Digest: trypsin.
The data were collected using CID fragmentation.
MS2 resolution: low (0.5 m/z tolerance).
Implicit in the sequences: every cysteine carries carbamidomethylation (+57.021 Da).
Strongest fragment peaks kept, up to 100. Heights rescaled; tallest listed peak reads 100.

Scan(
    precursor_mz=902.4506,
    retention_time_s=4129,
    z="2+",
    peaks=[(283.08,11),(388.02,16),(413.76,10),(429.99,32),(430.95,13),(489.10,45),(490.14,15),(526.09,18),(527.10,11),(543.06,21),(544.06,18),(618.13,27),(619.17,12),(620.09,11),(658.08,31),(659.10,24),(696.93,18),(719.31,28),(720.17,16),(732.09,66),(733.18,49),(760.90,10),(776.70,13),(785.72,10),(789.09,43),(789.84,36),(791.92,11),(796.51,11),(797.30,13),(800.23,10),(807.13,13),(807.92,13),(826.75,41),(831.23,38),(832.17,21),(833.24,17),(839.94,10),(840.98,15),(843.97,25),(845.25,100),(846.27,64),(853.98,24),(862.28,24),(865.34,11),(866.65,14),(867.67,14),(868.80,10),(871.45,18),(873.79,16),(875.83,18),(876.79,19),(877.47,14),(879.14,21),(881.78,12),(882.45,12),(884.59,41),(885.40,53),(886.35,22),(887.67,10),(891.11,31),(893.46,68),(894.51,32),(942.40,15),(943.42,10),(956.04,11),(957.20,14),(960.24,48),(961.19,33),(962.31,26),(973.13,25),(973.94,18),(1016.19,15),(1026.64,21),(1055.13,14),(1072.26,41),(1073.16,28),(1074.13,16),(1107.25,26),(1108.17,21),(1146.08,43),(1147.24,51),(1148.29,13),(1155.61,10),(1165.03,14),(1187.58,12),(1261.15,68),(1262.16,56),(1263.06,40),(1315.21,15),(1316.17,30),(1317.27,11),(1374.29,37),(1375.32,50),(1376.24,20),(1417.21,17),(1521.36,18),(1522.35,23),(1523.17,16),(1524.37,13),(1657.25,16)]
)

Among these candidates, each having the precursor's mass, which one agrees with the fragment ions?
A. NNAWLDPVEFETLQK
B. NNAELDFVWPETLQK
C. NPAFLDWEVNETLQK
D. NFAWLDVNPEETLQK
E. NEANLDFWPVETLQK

Final answer: C, NPAFLDWEVNETLQK.

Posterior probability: 99%
Fragment assignments: y14++ 845.25, p-H2O++ 893.46, y6 732.09, y8 960.24, y4 489.10, b9 1072.26, y7 831.23, y11 1374.29, y8 isotope 961.19, b4 429.99, b6 658.08, b9 isotope 1073.16, y5 618.13, b8 973.13, b5 543.06, y7 isotope 832.17, b8 isotope 973.94, b5-NH3 526.09, y3 388.02, y4 isotope 490.14, y5 isotope 619.17